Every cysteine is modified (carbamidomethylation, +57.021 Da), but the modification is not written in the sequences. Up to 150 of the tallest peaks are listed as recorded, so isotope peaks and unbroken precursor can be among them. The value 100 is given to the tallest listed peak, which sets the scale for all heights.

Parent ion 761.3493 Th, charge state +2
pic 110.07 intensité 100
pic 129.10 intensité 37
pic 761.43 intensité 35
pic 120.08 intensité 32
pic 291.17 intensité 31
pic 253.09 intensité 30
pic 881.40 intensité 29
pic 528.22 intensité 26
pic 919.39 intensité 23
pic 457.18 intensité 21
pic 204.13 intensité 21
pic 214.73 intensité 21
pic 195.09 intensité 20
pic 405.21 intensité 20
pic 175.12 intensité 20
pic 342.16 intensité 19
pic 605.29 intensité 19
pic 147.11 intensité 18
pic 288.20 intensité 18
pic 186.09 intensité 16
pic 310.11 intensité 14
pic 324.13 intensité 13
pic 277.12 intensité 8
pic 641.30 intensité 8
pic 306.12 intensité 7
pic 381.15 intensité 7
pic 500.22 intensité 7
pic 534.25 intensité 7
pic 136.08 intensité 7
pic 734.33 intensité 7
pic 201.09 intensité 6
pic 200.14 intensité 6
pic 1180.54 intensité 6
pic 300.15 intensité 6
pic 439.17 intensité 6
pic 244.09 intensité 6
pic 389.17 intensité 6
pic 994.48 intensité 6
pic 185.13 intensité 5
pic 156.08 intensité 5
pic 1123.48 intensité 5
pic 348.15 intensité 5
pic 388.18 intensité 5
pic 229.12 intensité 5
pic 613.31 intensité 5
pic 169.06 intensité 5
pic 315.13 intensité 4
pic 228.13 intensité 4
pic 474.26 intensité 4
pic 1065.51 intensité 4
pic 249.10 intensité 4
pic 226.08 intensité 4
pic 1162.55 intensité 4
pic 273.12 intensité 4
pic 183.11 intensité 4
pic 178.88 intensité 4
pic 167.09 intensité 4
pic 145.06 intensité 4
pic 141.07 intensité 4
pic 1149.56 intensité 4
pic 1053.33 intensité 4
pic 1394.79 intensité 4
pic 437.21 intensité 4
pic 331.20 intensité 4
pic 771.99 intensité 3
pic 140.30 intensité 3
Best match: FGHDAIFEAENSGK (almost certain, 99%)
Modified residues: none
Molecular formula: C67H96N18O23
Precursor mass error: -3.6 ppm
Share of listed intensity explained: 72%
Bond coverage: 11 of 13
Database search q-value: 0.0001
Source protein: Ankyrin repeat-containing protein YAR1 (YAR1, P46683)
Stretches of unproven order: F1-H3
Fragment annotation:
147.11: y1
204.13: y2
291.17: y3
405.21: y4
534.25: y5
605.29: y6
734.33: y7
881.40: y8
994.48: y9
1065.51: y10
1180.54: y11
342.16: b3
457.18: b4
528.22: b5
641.30: b6
129.10: y1-H2O
388.18: y4-NH3
1162.55: y11-H2O
439.17: b4-H2O
500.22: a5
613.31: a6
145.06: int. SG
167.09: int. GH-CO
185.13: int. AI
195.09: int. GH
201.09: int. EA
226.08: int. EN-H2O
244.09: int. EN
253.09: int. HD
277.12: int. FE
300.15: int. DAI
310.11: int. GHD
315.13: int. AEN
324.13: int. HDA
348.15: int. FEA
381.15: int. GHDA
437.21: int. HDAI
110.07: imm(H)
120.08: imm(F)

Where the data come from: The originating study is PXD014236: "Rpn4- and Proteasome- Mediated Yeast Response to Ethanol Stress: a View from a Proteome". Sample: Saccharomyces cerevisiae. Experimental condition: medium: YPD. Proteins were cut into peptides with trypsin. Measured on Q Exactive HF.